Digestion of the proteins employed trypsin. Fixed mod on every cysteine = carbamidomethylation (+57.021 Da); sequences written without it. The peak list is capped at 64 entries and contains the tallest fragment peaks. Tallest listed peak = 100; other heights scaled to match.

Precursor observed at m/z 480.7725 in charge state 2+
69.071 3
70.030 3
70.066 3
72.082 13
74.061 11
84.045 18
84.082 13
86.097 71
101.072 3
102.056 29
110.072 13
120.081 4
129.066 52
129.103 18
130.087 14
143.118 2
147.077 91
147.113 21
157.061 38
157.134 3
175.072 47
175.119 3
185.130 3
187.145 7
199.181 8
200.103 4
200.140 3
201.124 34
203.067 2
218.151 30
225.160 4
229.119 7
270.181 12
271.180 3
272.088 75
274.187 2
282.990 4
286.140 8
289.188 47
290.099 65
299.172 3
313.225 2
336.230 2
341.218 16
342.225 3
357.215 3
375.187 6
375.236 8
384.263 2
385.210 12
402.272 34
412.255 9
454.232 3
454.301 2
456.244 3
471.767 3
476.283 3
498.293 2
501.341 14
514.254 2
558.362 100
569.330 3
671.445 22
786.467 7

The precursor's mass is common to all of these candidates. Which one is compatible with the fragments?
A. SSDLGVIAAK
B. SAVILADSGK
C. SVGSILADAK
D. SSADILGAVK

Best fit: A
Looking at matched b and y ions, we get 11 for A, 1 for B, 2 for C and 3 for D.

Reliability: confident
Peak labels: 72.08 is imm V; 84.08 is imm K-NH3; 86.10 is imm L/I; 129.10 is y1-H2O; 130.09 is y1-NH3; 147.08 is a2; 147.11 is y1; 157.06 is b2-H2O; 157.13 is int. IA-CO; 175.07 is b2; 185.13 is int. IA; 200.14 is y2-H2O; 201.12 is y2-NH3; 203.07 is int. SD; 218.15 is y2; 229.12 is int. DL; 270.18 is int. LGV; 272.09 is b3-H2O; 286.14 is int. DLG; 289.19 is y3; 290.10 is b3; 336.23 is y7++; 341.22 is int. GVIA; 384.26 is y4-H2O; 385.21 is int. DLGV; 402.27 is y4; 471.77 is p-H2O++; 501.34 is y5; 558.36 is y6; 671.45 is y7; 786.47 is y8